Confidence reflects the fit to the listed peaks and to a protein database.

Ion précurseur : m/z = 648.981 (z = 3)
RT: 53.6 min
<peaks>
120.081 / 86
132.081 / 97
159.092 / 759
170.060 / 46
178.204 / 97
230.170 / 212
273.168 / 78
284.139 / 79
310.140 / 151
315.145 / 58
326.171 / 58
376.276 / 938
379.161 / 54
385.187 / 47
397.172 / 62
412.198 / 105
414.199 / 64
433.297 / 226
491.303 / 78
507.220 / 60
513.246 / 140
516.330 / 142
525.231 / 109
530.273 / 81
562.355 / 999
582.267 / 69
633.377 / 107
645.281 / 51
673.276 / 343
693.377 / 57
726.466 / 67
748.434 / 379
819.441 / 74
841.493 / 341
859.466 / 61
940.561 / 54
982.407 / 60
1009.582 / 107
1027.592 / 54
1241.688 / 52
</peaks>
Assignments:
* 376.276 = y1 +K[TMT6plex]
* 562.355 = y2 +W
* 748.434 = y3 +W
* 385.187 = b3 +TPW
* 513.246 = b4 +Q
* 673.276 = b5 +C[Carbamidomethyl]
* 982.407 = b8 +PPD
* 273.168 = y2-17(2+)
* 859.466 = y4-17
* 645.281 = a5
* 284.139 = PW internal
* 310.140 = PPD internal
* 315.145 = WQ internal
* 397.172 = PPDS internal
* 412.198 = PWQ internal
* 525.231 = PPDSQ internal
* 159.092 = W immonium
* 230.170 = whole tag
Candidates:
- TPWQC[Carbamidomethyl]PPDSQWWK[TMT6plex], 0.99
Formula: C88[13C]4H126N21[15N]O23S | Calculated mass: 1943.9191 Da | Cleavages seen: 7 of 12 | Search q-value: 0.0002 | Source protein: 2-hydroxyacyl-CoA lyase 1 (Hacl1, Q9QXE0) | Position in protein: 342-354

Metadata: Sampled organism(s): Mus musculus. The sample: run type: fraction series; material: liver; genotype: Hlcs floxed; time: 24 h fasted; tmt mix: eGFP-injected control and iCre-injected Hlcs liver knockout; fraction: 2. Proteolysis: trypsin. Precursors were fragmented using HCD; instrument: Orbitrap Fusion Lumos.